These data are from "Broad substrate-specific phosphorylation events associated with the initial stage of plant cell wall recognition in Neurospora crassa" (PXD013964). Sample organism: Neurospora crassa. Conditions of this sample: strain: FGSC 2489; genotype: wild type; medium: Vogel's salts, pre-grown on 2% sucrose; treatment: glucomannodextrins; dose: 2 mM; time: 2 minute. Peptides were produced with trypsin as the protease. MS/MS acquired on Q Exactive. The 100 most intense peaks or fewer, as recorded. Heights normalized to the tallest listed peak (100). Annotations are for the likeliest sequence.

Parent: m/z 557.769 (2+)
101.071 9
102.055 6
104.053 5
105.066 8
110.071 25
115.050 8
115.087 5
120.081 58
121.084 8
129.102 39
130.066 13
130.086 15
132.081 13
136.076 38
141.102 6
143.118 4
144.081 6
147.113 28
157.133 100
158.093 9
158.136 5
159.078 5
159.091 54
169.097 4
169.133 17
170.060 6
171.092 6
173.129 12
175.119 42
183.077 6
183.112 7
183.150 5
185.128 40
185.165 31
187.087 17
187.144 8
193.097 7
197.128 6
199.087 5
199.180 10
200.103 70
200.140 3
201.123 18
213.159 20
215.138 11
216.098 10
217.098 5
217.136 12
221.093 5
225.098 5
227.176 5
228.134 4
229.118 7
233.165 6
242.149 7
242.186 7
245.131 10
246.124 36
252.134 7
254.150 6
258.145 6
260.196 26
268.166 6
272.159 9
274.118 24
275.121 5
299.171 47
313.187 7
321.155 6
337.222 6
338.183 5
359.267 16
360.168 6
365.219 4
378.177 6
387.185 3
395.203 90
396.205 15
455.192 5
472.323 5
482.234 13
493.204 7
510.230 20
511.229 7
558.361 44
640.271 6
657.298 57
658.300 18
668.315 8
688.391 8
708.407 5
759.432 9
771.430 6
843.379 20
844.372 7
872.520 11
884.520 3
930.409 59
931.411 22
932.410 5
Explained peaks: y1+ +R = 175.119, y2+ +Y = 338.183, y3+ +G = 395.203, y4+ +D = 510.230, y5+ +F = 657.298, y6+ +W = 843.379, y7+ +S = 930.409, b2+ +AL = 185.128, b3+ +S = 272.159, y1-NH3+ = 158.093, y2-NH3+ = 321.155, y3-NH3+ = 378.177, y4-NH3+ = 493.204, y5-NH3+ = 640.271, b3-H2O+ = 254.150, a2+ = 157.133, int LS-CO = 173.129, int LS-H2O = 183.112, int GY-CO = 193.097, int LS = 201.123, int GY = 221.093, int SW-CO = 246.124, int SW = 274.118, imm. F = 120.081, imm. Y = 136.076, imm. W = 159.091, imm. F M+1 = 121.084, a2+ M+1 = 158.136, int SW M+1 = 275.121, y3+ M+1 = 396.205, y4+ M+1 = 511.229, y5+ M+1 = 658.300, y7+ M+1 = 931.411, y7+ M+2 = 932.410
Sequences that fit:
  ALSWFDGYR (very high)
Modified residues: none
Theoretical neutral mass: 1113.5243 Da
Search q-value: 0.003
Protein: 6-phosphogluconate dehydrogenase, decarboxylating (ppm-2, Q7SFZ4)
Taxon: Neurospora crassa
Observed mass: 1113.523 Da
Peptide ends: one end was not made by the enzyme
Residues the ladder does not order: A1-L2